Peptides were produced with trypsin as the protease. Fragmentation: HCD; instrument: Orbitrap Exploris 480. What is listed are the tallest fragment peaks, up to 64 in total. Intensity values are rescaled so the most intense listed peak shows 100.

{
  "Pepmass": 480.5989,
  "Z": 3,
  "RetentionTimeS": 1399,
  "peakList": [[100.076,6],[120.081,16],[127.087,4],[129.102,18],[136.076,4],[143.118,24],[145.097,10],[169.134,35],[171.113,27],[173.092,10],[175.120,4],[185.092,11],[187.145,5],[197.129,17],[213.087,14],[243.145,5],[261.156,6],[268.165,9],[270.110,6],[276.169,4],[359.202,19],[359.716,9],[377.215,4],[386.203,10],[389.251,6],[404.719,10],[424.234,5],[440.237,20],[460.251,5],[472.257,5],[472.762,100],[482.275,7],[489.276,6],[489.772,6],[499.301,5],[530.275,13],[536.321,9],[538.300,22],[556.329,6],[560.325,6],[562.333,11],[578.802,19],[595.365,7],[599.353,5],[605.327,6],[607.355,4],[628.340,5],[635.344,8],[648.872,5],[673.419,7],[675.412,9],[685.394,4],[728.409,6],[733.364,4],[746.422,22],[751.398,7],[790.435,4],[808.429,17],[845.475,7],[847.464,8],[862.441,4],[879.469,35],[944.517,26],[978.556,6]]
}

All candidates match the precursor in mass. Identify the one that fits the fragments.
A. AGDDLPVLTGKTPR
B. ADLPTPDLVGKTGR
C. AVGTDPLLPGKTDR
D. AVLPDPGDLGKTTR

Pick D, AVLPDPGDLGKTTR.

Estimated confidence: very strong
Peak assignments: 472.762 = y9^2, 171.113 = b2, 944.517 = y9, 143.118 = a2, 578.802 = y11^2, 359.202 = y3-18, 530.275 = y10^2, 562.333 = y5, 386.203 = y11^3, 675.412 = y6, 847.464 = y8, 635.344 = y12^2, 270.110 = internal-DPG, 424.234 = y8^2, 276.169 = y2, 790.435 = y7, 377.215 = y3, 175.120 = y1
Probable co-eluting peptide: ATIANKFVPVAGGSAFKNK (4+, m/z 480.77): 173.092 = b2, 261.156 = y2, 389.251 = y3, 536.321 = y4, 599.353 = b6, 607.355 = y5, 746.422 = b7, 808.429 = y8, 879.469 = y9